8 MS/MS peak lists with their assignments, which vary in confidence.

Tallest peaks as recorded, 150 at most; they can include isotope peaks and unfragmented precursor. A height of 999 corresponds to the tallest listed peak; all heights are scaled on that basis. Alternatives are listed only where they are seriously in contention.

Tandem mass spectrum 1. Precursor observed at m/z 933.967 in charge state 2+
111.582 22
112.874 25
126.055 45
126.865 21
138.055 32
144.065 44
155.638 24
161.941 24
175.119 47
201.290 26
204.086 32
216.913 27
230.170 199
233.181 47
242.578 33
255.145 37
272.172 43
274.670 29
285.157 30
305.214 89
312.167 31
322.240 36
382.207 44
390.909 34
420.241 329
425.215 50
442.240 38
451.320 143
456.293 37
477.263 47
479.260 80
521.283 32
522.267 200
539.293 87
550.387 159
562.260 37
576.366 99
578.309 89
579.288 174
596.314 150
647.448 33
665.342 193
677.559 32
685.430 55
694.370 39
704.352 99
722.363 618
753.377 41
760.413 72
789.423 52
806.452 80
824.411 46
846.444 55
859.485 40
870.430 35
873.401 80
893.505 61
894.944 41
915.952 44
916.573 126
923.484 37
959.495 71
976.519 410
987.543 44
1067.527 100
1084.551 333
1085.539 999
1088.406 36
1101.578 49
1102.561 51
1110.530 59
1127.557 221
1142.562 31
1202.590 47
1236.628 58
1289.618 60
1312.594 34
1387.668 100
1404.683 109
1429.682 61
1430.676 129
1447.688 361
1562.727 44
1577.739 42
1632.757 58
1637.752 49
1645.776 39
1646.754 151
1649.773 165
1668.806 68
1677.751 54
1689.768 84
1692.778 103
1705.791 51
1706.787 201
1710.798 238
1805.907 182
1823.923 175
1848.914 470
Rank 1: [TMTpro]-DGTSGH[Oxidation]P[Oxidation]GP[Oxidation]IGPP[Oxidation]GPR - medium
Measured neutral mass: 1865.919 Da
Fragment annotation:
  175.119 y1
  255.145 y2-17
  272.172 y2
  305.214 cleaved tag
  312.167 y3-17
  420.241 b1
  425.215 y4-17
  442.240 y4
  477.263 b2
  522.267 y5-17
  539.293 y5
  578.309 b3
  579.288 y6-17
  596.314 y6
  665.342 b4
  694.370 a5
  704.352 b5-18
  722.363 b5
  1202.590 y12
  1289.618 y13
  1429.682 y15-18
  1430.676 y15-17
  1447.688 y15
  1577.739 b14-18

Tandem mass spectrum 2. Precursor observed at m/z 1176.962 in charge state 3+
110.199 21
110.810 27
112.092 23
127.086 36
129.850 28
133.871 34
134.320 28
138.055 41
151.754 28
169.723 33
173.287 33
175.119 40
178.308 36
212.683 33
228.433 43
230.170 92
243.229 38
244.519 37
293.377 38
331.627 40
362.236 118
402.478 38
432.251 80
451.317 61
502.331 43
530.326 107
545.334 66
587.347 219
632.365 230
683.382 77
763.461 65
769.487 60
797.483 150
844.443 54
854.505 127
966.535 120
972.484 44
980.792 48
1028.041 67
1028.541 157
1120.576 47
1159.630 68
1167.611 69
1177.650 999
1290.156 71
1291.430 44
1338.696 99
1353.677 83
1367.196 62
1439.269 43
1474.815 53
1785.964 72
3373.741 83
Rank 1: [TMTpro]-GPAGPIGPP[Oxidation]GPAGQPGDK[TMTpro]GEGGSP[Oxidation]GLP[Oxidation]GIAGPR - very low
Measured neutral mass: 3527.864 Da
Fragment annotation:
  175.119 y1
  362.236 b1
  502.331 a3
  530.326 b3
  587.347 b4
  683.382 y7
  769.487 a6
  797.483 b6
  854.505 b7
  966.535 y10
  1028.041 y19^2+
  1028.541 y19^2+ 13C
  1120.576 y21^2+
  1167.611 y13
  1338.696 b24^2+
  1353.677 y15
  1367.196 b25^2+
  1785.964 y16

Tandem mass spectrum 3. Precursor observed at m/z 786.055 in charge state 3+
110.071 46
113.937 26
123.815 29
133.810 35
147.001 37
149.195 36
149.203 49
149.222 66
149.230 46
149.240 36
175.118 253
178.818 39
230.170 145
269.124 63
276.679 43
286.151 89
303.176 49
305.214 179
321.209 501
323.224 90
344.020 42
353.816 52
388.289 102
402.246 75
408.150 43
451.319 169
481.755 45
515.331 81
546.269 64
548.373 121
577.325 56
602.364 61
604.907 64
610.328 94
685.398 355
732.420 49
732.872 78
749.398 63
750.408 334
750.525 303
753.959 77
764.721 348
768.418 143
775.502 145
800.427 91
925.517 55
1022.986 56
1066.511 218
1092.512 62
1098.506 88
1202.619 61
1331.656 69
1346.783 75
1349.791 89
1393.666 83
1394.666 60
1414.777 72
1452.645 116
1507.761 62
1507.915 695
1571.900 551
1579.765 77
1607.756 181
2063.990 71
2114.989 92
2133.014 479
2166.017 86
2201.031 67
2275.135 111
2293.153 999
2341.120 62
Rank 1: [TMTpro]-SQGNRDESTNVDM[Oxidation]SLVQR - fairly high
Share of listed intensity explained: 23%; Backbone bonds with an ion: 10 of 17; Protein: Annexin A11 (Anxa11, P97384); Protein's organism: Mus musculus; Measured neutral mass: 2355.143 Da; Termini: one end was not made by the enzyme
Fragment annotation:
  175.118 y1
  286.151 y2-17
  303.176 y2
  305.214 cleaved tag
  402.246 y3
  481.755 b6^2+
  515.331 y4
  546.269 b7^2+
  577.325 b3
  602.364 y5
  685.398 y6-64
  749.398 y6
  764.721 prec-64^3+
  800.427 y7-64
  1393.666 b10
  1394.666 b10 13C
  1579.765 a12
  1607.756 b12

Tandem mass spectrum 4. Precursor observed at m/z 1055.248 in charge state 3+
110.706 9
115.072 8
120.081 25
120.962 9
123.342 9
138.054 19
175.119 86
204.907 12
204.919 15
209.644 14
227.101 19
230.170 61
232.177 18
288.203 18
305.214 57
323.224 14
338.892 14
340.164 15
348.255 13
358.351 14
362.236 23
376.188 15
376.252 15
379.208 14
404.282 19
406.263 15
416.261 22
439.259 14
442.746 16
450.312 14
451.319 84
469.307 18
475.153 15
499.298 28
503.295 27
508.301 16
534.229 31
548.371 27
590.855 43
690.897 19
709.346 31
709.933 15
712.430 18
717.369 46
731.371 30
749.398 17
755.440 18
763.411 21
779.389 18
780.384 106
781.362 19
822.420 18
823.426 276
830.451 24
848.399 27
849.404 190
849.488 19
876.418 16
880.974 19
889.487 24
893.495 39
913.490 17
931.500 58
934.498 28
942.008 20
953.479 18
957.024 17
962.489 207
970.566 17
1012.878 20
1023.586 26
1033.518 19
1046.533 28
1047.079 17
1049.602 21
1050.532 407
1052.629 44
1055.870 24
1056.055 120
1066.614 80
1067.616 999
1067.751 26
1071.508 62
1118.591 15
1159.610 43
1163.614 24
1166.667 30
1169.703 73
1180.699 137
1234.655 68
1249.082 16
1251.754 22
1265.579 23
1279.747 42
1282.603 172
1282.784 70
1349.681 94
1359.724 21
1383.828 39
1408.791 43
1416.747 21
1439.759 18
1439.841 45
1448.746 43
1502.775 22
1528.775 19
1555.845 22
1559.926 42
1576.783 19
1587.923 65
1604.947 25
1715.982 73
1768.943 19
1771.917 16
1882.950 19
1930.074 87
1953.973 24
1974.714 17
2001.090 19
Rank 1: [TMTpro]-TK[TMTpro]TETITGFQVDAIPAN[Ammonia-loss]GQTPVQR - low; else [TMTpro]-TK[TMTpro]TETITGFQVDAIPANGQ[Ammonia-loss]TPVQR - very low
Too few site-determining ions to place the modification firmly.
Measured neutral mass: 3162.722 Da
Fragment annotation (first sequence):
  120.081 imm F
  175.119 y1
  305.214 cleaved tag
  406.263 b1
  499.298 y4
  849.488 b10-18^2+
  953.479 y9
  957.024 b12-17^2+
  1050.532 y10
  1163.614 y11
  1169.703 b5
  1234.655 y12
  1282.784 b6
  1349.681 y13
  1383.828 b7
  1448.746 y14
  1559.926 a9
  1587.923 b9
  1715.982 b10
  1930.074 b12

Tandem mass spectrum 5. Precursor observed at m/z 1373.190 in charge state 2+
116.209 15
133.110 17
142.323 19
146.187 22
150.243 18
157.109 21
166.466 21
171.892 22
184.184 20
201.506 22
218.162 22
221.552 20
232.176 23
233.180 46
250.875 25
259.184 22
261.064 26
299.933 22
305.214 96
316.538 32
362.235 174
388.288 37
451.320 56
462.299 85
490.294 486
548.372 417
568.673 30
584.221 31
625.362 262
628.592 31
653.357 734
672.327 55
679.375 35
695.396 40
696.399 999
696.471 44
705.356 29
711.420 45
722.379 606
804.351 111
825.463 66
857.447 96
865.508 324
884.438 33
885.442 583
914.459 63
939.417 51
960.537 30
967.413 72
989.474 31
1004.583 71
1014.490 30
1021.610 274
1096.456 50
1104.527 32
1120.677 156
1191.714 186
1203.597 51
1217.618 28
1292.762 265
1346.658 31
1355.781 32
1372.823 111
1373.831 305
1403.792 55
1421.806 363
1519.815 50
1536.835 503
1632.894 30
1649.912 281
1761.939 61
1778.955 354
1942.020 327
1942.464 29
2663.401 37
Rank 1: [+304.2071]-GQYC[+47.9847]YELDETAVRPGYPK[+304.2071] - low
Measured neutral mass: 2744.365 Da
Fragment annotation:
  305.214 cleaved tag
  362.235 b1
  451.320 y1
  462.299 a2
  490.294 b2
  548.372 y2
  625.362 a3
  653.357 b3
  804.351 b4
  825.463 y12^2+
  865.508 y5
  939.417 a5
  967.413 b5
  1004.583 y6-17
  1021.610 y6
  1096.456 b6
  1120.677 y7
  1191.714 y8
  1292.762 y9
  1403.792 y10-18
  1421.806 y10
  1519.815 y11-17
  1536.835 y11
  1632.894 y12-17
  1649.912 y12
  1761.939 y13-17
  1778.955 y13
  1942.020 y14

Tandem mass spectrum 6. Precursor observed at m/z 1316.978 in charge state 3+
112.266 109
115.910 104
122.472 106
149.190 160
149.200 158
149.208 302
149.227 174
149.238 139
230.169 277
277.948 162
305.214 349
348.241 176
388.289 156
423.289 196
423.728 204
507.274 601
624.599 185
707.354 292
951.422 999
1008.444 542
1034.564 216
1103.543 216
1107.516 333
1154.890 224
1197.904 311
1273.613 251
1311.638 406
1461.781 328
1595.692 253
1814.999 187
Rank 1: [TMTpro]-SDAEEDGVTGSQDEEDSK[TMTpro]PK[TMTpro]AEEDEILN - fairly high
Share of listed intensity explained: 46%; Backbone bonds with an ion: 7 of 27; Protein: Calnexin (Canx, P35564); Protein's organism: Mus musculus; Measured neutral mass: 3947.912 Da; Termini: one end was not made by the enzyme
Fragment annotation:
  305.214 cleaved tag
  507.274 b2
  707.354 b4
  951.422 b6
  1008.444 b7
  1107.516 b8
  1461.781 y10
  1595.692 b13

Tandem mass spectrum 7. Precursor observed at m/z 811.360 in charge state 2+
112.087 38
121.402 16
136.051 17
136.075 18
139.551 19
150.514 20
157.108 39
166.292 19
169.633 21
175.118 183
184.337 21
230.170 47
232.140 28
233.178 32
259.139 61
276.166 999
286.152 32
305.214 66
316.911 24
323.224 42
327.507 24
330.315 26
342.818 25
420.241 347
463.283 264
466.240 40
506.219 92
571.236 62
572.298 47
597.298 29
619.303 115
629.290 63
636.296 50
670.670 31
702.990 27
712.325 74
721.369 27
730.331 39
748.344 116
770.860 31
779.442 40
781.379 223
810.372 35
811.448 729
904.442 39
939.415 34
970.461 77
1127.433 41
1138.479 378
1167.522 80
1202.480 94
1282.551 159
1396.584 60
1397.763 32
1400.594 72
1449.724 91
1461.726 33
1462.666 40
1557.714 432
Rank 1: [+304.2071]-DC[+45.9877]M[+15.9949]RELDDTR as its M+2 isotope - medium
Measured neutral mass: 1620.705 Da (M+2 peak)
Fragment annotation:
  112.087 imm R-17
  157.108 y1-18
  175.118 y1
  259.139 y2-17
  276.166 y2
  305.214 cleaved tag
  420.241 b1
  506.219 y4
  619.303 y5
  730.331 y6-18
  748.344 y6
  904.442 y7

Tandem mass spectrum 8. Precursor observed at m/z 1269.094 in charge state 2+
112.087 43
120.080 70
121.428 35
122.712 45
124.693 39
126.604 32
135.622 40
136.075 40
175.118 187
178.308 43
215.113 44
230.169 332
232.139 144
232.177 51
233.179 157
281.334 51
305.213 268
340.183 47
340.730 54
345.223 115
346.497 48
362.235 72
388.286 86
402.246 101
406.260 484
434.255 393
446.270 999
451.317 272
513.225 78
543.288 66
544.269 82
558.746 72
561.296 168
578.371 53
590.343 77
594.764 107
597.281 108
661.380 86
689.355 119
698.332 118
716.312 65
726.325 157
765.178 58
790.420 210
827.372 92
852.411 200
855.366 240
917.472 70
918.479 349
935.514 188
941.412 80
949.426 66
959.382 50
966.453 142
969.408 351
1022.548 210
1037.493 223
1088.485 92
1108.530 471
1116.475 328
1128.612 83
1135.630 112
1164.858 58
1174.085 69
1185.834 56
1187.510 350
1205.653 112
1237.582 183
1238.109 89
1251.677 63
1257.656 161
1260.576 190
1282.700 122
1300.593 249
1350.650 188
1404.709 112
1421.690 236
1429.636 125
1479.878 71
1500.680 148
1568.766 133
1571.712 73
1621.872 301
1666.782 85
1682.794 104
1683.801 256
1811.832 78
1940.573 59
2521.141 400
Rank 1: [TMTpro]-EM[Dioxidation]EENFALEAANYQDTIGR - fairly high
Share of listed intensity explained: 60%; Backbone bonds with an ion: 18 of 18; Protein: Vimentin (Vim, P20152); Protein's organism: Mus musculus; Measured neutral mass: 2536.173 Da
Fragment annotation:
  112.087 imm R-17
  120.080 imm F
  136.075 imm Y
  175.118 y1
  215.113 y2-17
  232.139 y2
  305.213 cleaved tag
  345.223 y3
  406.260 a1
  434.255 b1
  446.270 y4
  543.288 y5-18
  544.269 y5-17
  561.296 y5
  597.281 b2
  689.355 y6
  698.332 a3
  726.325 b3
  827.372 a4
  852.411 y7
  855.366 b4
  941.412 a5
  949.426 y8-17
  966.453 y8
  969.408 b5
  1037.493 y9
  1088.485 a6
  1108.530 y10
  1116.475 b6
  1187.510 b7
  1237.582 y11
  1260.576 prec-17^2+
  1300.593 b8
  1350.650 y12
  1421.690 y13
  1429.636 b9
  1500.680 b10
  1568.766 y14
  1571.712 b11
  1682.794 y15
  1811.832 y16

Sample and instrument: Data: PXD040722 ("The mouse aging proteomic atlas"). The sample was obtained from Mus musculus. The digesting enzyme was trypsin. These spectra were measured on Orbitrap Fusion Lumos.